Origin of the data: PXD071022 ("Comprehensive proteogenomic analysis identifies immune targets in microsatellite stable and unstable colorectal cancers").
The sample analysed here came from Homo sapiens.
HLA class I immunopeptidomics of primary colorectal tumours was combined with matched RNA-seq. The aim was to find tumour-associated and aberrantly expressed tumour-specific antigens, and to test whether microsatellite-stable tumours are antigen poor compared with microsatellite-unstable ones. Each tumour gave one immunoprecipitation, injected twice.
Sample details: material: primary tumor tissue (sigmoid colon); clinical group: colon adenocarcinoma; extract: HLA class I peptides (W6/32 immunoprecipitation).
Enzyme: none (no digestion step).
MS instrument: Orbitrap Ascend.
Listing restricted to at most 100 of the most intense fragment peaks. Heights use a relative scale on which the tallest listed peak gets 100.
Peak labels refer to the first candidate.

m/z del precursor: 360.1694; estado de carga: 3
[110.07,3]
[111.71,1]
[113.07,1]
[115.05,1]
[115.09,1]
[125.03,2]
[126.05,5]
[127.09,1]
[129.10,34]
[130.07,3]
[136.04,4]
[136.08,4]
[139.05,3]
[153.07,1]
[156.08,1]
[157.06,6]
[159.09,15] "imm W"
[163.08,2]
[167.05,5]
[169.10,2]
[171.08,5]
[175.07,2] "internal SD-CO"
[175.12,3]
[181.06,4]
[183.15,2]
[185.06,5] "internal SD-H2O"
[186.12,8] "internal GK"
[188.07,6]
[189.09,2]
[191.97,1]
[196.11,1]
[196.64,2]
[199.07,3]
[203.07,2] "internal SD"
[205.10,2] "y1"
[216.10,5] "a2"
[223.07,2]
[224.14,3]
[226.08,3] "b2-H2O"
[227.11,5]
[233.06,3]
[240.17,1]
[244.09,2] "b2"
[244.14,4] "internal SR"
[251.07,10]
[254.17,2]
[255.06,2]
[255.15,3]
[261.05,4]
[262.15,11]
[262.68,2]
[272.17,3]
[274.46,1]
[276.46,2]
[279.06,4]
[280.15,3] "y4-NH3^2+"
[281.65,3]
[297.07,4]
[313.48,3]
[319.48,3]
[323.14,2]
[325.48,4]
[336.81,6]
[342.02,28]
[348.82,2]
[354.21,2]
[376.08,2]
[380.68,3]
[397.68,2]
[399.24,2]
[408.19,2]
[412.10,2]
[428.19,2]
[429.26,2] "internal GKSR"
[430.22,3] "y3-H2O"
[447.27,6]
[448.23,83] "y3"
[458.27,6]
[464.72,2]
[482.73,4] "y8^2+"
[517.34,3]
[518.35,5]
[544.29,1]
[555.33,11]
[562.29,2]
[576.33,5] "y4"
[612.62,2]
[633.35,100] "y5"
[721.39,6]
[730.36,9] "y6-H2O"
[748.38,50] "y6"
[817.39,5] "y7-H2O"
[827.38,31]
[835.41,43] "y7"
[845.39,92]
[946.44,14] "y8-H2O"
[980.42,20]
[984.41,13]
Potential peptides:
- NESDGKSRW: 0.99
Mods: none
Formula: C44H67N15O17
Monoisotopic mass: 1077.4839 Da
Mass error: +2.3 ppm
Intensity explained: 45%
Bond coverage: 7 of 8
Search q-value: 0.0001
Species: Homo sapiens
Neutral mass: 1077.486 Da
Order taken from the database: S7-R8